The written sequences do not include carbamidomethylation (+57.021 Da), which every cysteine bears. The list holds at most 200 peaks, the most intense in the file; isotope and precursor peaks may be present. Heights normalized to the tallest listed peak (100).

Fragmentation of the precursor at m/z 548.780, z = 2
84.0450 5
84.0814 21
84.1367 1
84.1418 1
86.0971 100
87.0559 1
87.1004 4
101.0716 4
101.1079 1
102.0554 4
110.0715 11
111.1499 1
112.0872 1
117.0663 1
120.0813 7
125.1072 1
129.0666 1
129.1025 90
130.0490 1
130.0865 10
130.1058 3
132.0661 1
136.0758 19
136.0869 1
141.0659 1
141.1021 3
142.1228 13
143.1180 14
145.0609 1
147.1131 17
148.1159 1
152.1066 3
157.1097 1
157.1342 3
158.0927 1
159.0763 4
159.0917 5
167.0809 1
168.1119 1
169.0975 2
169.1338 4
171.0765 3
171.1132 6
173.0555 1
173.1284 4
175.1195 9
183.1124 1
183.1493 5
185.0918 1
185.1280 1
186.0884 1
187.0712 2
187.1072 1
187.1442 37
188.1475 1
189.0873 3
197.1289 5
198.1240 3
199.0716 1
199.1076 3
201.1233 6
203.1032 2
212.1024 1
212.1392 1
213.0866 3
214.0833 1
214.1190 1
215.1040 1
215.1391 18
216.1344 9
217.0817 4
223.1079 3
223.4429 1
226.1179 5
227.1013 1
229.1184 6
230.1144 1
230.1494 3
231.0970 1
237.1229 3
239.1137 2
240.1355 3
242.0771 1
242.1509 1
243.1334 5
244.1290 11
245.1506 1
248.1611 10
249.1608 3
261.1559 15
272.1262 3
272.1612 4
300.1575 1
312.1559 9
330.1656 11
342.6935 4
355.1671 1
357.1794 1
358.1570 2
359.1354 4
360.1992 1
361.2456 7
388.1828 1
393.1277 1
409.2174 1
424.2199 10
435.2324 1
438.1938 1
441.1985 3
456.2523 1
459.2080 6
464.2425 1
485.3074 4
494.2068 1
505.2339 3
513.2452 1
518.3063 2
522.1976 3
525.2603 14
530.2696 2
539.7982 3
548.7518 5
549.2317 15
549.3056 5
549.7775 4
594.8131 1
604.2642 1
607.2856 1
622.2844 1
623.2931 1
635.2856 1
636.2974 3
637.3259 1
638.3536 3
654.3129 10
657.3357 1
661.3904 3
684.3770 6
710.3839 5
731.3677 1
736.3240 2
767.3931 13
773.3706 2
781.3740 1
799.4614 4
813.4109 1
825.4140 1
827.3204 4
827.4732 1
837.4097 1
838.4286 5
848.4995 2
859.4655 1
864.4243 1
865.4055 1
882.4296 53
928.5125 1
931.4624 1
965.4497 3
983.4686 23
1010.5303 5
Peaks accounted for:
y1: 147.1131
y2: 261.1559
y3: 424.2199
y5: 654.3129
y6: 767.3931
y8: 983.4686
b2: 215.1391
b3: 330.1656
y1-H2O: 129.1025
y1-NH3: 130.0865
y2-NH3: 244.1290
y5-H2O: 636.2974
y8-H2O: 965.4497
b2-H2O: 197.1289
b3-H2O: 312.1559
a2: 187.1442
int(TD-CO): 189.0873
int(TD-H2O): 199.0716
int(DL-CO): 201.1233
int(ET-CO): 203.1032
int(ET-H2O): 213.0866
int(TD): 217.0817
int(DL): 229.1184
int(ET): 231.0970
int(LE): 243.1334
int(TDLE): 459.2080
imm E-H2O: 84.0450
imm K-NH3: 84.0814
imm L/I: 86.0971
imm N: 87.0559
imm K: 101.1079
imm E: 102.0554
imm Y: 136.0758
imm L/I iso1: 87.1004
y1-H2O iso1: 130.1058
y1 iso1: 148.1159
a2 iso1: 188.1475
Sequence: ITDLETYNK (99%)
Bonds covered: 7 of 8
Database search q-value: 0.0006
Precursor neutral mass: 1095.545 Da
Order not fixed by the main ion series: E5-T6

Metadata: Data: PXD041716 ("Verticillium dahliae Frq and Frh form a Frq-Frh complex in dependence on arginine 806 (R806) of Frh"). The material is from Verticillium dahliae JR2. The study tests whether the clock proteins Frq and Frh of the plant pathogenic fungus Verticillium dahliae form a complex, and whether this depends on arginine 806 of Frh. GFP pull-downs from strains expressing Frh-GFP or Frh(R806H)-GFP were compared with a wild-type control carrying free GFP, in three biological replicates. Experimental condition: strain: JR2; material: mycelium; medium: simulated xylem medium; time: 2 days; extract: GFP pull-down eluate. Proteolysis was carried out with trypsin. Instrument | Q Exactive HF. The software merged each recognised isotope cluster into one peak at charge 1.